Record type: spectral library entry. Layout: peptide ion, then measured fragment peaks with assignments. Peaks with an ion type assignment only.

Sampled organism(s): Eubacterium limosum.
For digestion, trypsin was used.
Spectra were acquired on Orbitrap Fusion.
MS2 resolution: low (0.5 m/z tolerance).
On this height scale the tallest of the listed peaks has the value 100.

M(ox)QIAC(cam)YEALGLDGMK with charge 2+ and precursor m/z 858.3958
- 389.29 -> 27 (b3)
- 450.26 -> 21 (y4)
- 620.37 -> 58 (y6 or b5)
- 664.36 -> 33 (y12(2+))
- 804.55 -> 59 (y8)
- 805.54 -> 19 (y8 isotope)
- 849.55 -> 100 (parent-H2O(2+))
- 1096.59 -> 59 (y10)
- 1097.51 -> 43 (y10 isotope)
- 1256.59 -> 45 (y11)
- 1327.70 -> 82 (y12)
- 1328.76 -> 26 (y12 isotope)
- 1440.72 -> 23 (y13)
- 1441.73 -> 23 (y13 isotope)
Estimated confidence: 99%

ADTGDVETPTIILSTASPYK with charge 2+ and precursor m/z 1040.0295
- 442.24 -> 6 (b5-H2O)
- 460.22 -> 5 (b5)
- 541.33 -> 3 (b6-H2O)
- 559.24 -> 9 (b6)
- 670.26 -> 7 (b7-H2O)
- 688.40 -> 9 (b7)
- 753.42 -> 17 (y7)
- 754.38 -> 4 (y7 isotope)
- 771.36 -> 24 (b8-H2O)
- 789.46 -> 34 (b8)
- 790.51 -> 9 (b8 isotope)
- 866.60 -> 16 (y8)
- 867.54 -> 4 (y8 isotope)
- 979.56 -> 30 (y9)
- 980.36 -> 7 (y9 isotope)
- 1004.68 -> 8 (y19(2+))
- 1031.12 -> 29 (parent-H2O(2+))
- 1100.59 -> 10 (b11)
- 1101.60 -> 6 (b11 isotope)
- 1195.67 -> 5 (b12-H2O)
- 1213.77 -> 10 (b12)
- 1290.76 -> 100 (y12)
- 1291.80 -> 43 (y12 isotope)
- 1308.68 -> 3 (b13-H2O)
- 1326.78 -> 4 (b13)
- 1391.87 -> 54 (y13)
- 1392.79 -> 27 (y13 isotope)
- 1503.78 -> 3 (y14-NH3)
- 1520.87 -> 46 (y14)
- 1521.98 -> 23 (y14 isotope)
- 1567.80 -> 5 (b16-H2O)
- 1585.89 -> 7 (b16)
- 1619.97 -> 5 (y15)
- 1672.91 -> 6 (b17)
Estimated confidence: 99%

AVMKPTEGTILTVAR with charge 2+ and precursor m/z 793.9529
- 302.18 -> 3 (b3)
- 643.52 -> 19 (y12(2+))
- 709.24 -> 14 (y13(2+))
- 758.66 -> 16 (y14(2+))
- 830.47 -> 6 (y8)
- 831.48 -> 3 (y8 isotope)
- 1060.44 -> 3 (y10)
- 1141.67 -> 3 (b11)
- 1157.59 -> 100 (y11)
- 1158.62 -> 42 (y11 isotope)
- 1285.75 -> 8 (y12)
Estimated confidence: 99%